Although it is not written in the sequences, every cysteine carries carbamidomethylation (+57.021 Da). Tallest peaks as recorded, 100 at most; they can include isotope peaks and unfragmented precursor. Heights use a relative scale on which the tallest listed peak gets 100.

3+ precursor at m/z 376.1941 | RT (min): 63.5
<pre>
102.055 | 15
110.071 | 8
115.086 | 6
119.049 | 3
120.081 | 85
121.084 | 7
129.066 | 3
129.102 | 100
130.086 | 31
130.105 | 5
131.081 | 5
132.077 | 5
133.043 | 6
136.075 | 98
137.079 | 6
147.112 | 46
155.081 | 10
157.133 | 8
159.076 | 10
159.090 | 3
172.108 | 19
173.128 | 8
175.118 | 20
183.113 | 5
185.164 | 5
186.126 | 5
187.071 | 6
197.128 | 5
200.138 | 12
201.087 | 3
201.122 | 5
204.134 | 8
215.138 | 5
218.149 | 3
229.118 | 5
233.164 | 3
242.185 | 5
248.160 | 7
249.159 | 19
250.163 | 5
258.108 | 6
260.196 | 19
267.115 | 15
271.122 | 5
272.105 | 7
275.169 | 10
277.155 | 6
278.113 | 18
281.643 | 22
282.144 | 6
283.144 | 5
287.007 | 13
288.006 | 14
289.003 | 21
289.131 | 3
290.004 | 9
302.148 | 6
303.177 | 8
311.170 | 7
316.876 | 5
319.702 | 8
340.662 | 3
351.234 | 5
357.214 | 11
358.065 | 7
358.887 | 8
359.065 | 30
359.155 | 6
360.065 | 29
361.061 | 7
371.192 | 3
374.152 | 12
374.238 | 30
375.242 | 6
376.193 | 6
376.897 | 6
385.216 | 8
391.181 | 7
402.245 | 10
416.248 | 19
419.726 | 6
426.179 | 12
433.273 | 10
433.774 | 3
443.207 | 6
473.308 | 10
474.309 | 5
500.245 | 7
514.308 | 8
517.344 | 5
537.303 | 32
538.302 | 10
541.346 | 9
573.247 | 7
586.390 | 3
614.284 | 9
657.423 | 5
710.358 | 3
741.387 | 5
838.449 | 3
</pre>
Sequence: CKPGFYNLK
How sure: 0.99
PTMs: only the fixed ones; Formula: C52H79N13O13S; Calculated mass: 1125.5641 Da; Precursor mass error: -3.2 ppm; Observed mass: 1125.560 Da
Peak annotations: y1 at 147.11, y2 at 260.20, y3 at 374.24, y4 at 537.30, y6 at 741.39, y7 at 838.45, y7²⁺ at 419.73, b2 at 289.13, b4 at 443.21, y1-H2O at 129.10, y1-NH3 at 130.09, y2-H2O at 242.19, y3-NH3 at 357.21, b2-H2O at 271.12, b2-NH3 at 272.11, b4-NH3 at 426.18, b5-NH3 at 573.25, a1 at 133.04, precursor³⁺ at 376.19, internal PGF at 302.15, imm(F) at 120.08, imm(Y) at 136.08, imm(F) iso1 at 121.08, y1-H2O iso1 at 130.11, imm(Y) iso1 at 137.08, y3 iso1 at 375.24, y4 iso1 at 538.30

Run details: The study covers Homo sapiens and Mus musculus. The study asks which mitochondrial pathways and regulators change during differentiation and maturation of cardiomyocytes derived from human induced pluripotent stem cells. Mitochondria-enriched protein extracts from cardiomyocytes made from cardiac-fibroblast- or dermal-fibroblast-derived iPSC lines were profiled at several differentiation days (about 12 to 115), and neonatal and adult mouse hearts were profiled for comparison. Sample conditions: material: iPSC-derived cardiomyocytes; time: day 105 of differentiation; extract: mitochondria-enriched protein extract. The proteins underwent trypsin digestion. The spectra were recorded on Q Exactive.